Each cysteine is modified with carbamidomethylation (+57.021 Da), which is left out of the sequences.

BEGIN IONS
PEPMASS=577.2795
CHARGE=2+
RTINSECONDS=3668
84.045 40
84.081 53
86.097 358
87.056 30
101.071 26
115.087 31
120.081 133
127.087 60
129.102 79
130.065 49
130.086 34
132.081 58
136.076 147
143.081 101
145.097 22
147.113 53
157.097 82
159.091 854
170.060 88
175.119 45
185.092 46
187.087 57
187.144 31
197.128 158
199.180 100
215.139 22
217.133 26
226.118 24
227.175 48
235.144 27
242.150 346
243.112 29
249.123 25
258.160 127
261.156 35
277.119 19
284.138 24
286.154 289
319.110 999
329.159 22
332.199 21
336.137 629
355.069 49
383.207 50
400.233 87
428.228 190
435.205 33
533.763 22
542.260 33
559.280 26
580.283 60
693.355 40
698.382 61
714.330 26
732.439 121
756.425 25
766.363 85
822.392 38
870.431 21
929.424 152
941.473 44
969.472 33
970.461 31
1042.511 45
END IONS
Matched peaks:
y1	147.113
y2	261.156
y6	693.355
y7	822.392
y8	969.472
y9^2	533.763
b2	185.092
y1-H2O	129.102
y1-NH3	130.086
a2	157.097
immonium E-H2O	84.045
immonium K-NH3	84.081
immonium N	87.056
immonium F	120.081
Match: SPFEFDVANK
Match confidence: very likely
Modifications: none
Elemental formula: C53H76N12O17
Calculated mass: 1152.5451 Da
Explained intensity: 11%
Bond coverage: 6 of 9
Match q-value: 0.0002

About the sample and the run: The biological material was derived from Segatella baroniae B14. Sample conditions: strain: B14; material: cells; medium: M2-B. Digestion: trypsin. MS2 spectra: HCD, acquired on Q Exactive HF.